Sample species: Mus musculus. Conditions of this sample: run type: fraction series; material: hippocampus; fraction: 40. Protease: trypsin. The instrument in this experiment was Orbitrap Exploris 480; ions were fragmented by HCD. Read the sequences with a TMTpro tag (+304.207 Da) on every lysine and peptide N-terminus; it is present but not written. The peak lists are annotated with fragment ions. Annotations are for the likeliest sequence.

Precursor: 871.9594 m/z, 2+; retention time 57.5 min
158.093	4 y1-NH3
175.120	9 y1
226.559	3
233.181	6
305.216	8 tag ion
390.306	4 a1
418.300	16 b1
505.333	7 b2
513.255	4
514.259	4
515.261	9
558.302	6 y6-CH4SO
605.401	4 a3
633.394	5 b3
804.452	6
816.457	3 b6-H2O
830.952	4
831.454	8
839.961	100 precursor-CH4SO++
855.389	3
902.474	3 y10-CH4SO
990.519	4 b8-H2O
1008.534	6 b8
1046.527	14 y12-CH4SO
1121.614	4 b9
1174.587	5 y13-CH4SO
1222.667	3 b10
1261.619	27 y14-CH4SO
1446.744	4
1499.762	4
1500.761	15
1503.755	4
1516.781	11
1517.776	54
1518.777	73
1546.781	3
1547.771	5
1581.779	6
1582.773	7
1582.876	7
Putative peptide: LSQGSGSSITAAGM(+15.99)R
ID confidence: fairly high, 90%
Precursor error: +5.1 ppm
Explained intensity: 49%
From protein: Ras/Rap GTPase-activating protein SynGAP (Syngap1, F6SEU4)
Location: 891-905
Precursor neutral mass: 1741.904 Da